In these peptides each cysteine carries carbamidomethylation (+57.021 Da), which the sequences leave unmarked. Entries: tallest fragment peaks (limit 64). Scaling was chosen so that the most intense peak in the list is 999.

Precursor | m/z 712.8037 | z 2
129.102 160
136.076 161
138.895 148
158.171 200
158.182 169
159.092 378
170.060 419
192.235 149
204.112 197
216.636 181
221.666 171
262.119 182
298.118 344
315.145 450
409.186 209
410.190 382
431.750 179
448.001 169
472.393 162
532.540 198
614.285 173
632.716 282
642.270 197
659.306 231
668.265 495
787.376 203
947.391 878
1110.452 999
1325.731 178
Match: WQYCGAPDGSQR, probability 90%
Explained intensity: 47%; Taxon: Homo sapiens; Order taken from the database: W1-Q2, G5-A6, P7-R12
Identified fragments: 136.08 is Y immonium | 159.09 is W immonium | 298.12 is b2-NH3 | 315.15 is b2 | 642.27 is y6-NH3 | 659.31 is y6 | 787.38 is y8 | 947.39 is y9 | 1110.45 is y10

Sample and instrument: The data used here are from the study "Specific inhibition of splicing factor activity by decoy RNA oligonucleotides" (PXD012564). Sample source (organism): Homo sapiens. Sample conditions: strain: HEK293; material: nuclear extract; extract: biotinylated RNA oligonucleotide pull-down. For digestion, trypsin was used. The instrument in this experiment was Q Exactive. Charge deconvolution was applied to those fragments whose charge was readable.